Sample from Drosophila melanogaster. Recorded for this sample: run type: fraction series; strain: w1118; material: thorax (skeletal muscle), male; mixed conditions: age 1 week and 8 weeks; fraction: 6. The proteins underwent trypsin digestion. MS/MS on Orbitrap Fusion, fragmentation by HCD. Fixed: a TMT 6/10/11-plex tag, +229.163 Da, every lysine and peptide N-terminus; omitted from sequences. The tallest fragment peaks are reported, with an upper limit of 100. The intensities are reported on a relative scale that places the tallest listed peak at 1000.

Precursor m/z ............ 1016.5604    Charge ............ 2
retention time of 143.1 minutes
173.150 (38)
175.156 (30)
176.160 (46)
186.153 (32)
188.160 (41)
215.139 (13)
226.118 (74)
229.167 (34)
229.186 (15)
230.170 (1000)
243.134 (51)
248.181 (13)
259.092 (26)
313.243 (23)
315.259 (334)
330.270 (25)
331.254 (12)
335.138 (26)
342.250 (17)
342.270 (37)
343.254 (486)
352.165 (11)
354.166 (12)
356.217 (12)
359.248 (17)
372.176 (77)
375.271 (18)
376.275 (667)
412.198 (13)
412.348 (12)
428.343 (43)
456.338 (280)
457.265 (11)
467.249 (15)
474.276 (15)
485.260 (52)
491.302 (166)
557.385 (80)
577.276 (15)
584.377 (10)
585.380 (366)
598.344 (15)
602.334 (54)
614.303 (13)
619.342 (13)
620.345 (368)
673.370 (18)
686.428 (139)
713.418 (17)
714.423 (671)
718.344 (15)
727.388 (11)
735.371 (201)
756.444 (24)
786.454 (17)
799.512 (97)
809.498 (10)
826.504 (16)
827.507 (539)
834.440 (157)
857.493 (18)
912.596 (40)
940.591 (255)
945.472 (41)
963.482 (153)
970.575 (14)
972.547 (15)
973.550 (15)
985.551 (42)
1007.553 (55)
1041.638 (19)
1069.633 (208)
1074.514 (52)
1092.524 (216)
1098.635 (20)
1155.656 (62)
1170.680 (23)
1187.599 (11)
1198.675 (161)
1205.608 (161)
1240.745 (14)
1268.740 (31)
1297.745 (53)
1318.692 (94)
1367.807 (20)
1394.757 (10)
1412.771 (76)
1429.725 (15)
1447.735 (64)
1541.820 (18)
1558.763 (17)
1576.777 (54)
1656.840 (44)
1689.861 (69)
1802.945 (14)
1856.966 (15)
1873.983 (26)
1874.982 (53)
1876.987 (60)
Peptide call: ILEELIEEVDEDK
Estimated confidence: confident, 99%
Chemical formula: C84[13C]8H152N16[15N]2O32
Precursor error: +1.6 ppm
From protein: Troponin C, isoform 3 (TpnC73F, P47949)
Protein's organism: Drosophila melanogaster
Precursor neutral mass: 2031.106 Da
Identified fragments:
376.28: y1
491.30: y2
620.35: y3
735.37: y4
834.44: y5
963.48: y6
1092.52: y7
1205.61: y8
1318.69: y9
1447.74: y10
1576.78: y11
1689.86: y12
343.25: b1
456.34: b2
585.38: b3
714.42: b4
827.51: b5
940.59: b6
1069.63: b7
1198.68: b8
1297.75: b9
1412.77: b10
1541.82: b11
1656.84: b12
359.25: y1-NH3
474.28: y2-NH3
602.33: y3-H2O
718.34: y4-NH3
945.47: y6-H2O
1074.51: y7-H2O
1187.60: y8-H2O
1429.73: y10-H2O
1558.76: y11-H2O
809.50: b5-H2O
1394.76: b10-H2O
315.26: a1
428.34: a2
557.39: a3
686.43: a4
799.51: a5
912.60: a6
1041.64: a7
1170.68: a8
1007.55: precursor-H2O++
215.14: LE-CO internal
243.13: LE internal
259.09: EE internal
354.17: LEE-H2O internal
356.22: ELI internal
372.18: LEE internal
485.26: LEEL internal
230.17: tag ion